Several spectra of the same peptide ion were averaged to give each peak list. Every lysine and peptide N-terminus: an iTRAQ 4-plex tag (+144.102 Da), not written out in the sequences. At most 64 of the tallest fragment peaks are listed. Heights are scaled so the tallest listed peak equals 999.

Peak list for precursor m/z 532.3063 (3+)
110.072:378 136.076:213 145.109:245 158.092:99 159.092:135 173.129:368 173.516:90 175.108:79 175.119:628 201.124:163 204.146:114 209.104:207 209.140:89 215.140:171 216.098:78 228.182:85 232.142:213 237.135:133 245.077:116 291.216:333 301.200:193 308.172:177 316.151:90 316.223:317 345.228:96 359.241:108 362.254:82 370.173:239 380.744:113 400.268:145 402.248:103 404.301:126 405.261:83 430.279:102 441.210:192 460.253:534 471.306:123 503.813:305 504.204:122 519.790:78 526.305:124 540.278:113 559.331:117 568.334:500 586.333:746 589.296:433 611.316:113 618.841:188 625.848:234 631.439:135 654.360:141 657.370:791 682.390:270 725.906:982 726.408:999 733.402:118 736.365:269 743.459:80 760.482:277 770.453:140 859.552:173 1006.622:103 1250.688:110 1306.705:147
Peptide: SLDEFVEKALR, probability 0.99
Modifications: only the fixed ones; Molecular formula: C66[13C]6H119N17[15N]2O21; Intensity explained: 41%; Bond coverage: 10 of 10; Species: Plasmodium falciparum
Assignments: 175.12 [y1] | 359.24 [y3] | 631.44 [y4] | 316.22 [y4++] | 760.48 [y5] | 380.74 [y5++] | 859.55 [y6] | 430.28 [y6++] | 1006.62 [y7] | 503.81 [y7++] | 568.33 [y8++] | 1250.69 [y9] | 625.85 [y9++] | 682.39 [y10++] | 232.14 [b1] | 345.23 [b2] | 460.25 [b3] | 589.30 [b4] | 736.37 [b5] | 618.84 [b8++] | 654.36 [b9++] | 158.09 [y1-NH3] | 743.46 [y5-NH3] | 559.33 [y8-H2O++] | 204.15 [a1] | 526.31 [precursor-H2O+++] | 145.11 [whole tag]

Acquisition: Derived from Plasmodium falciparum. These are HCD spectra.